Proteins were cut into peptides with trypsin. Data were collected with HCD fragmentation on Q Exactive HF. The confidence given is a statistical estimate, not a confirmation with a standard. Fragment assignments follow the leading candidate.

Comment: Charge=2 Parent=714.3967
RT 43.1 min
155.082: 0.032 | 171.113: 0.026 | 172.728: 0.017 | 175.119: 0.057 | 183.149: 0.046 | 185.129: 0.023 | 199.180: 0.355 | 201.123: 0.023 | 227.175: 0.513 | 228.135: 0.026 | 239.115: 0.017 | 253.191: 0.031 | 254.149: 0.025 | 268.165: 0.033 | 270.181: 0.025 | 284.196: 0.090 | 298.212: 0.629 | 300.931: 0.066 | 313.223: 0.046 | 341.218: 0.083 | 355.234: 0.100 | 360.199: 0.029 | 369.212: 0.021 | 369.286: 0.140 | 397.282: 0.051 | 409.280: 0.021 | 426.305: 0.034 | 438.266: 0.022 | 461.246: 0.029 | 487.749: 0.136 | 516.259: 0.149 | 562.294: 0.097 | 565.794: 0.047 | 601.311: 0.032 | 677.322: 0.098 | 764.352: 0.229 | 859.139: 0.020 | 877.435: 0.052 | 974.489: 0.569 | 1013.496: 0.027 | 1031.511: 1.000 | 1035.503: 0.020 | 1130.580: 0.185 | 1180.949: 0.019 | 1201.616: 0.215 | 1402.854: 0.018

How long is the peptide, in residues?
A total of 14 residues.

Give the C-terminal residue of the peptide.
R = arginine.

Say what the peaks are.
155.082 = GP internal; 171.113 = AV internal; 175.119 = y1; 185.129 = LA internal; 199.180 = a2; 201.123 = LS internal; 227.175 = b2; 228.135 = AVG internal; 254.149 = VGP internal; 268.165 = GPL internal; 284.196 = LAV internal; 298.212 = b3; 341.218 = LAVG internal; 360.199 = y3; 369.286 = a4; 397.282 = b4; 461.246 = y4; 487.749 = y9²⁺; 516.259 = y10²⁺; 562.294 = y5; 565.794 = y11²⁺; 601.311 = y12²⁺; 677.322 = y6; 764.352 = y7; 877.435 = y8; 974.489 = y9; 1013.496 = y10-H2O; 1031.511 = y10; 1130.580 = y11; 1201.616 = y12

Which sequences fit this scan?
#1 LLAVGPLSDTTGQR | confident, 99%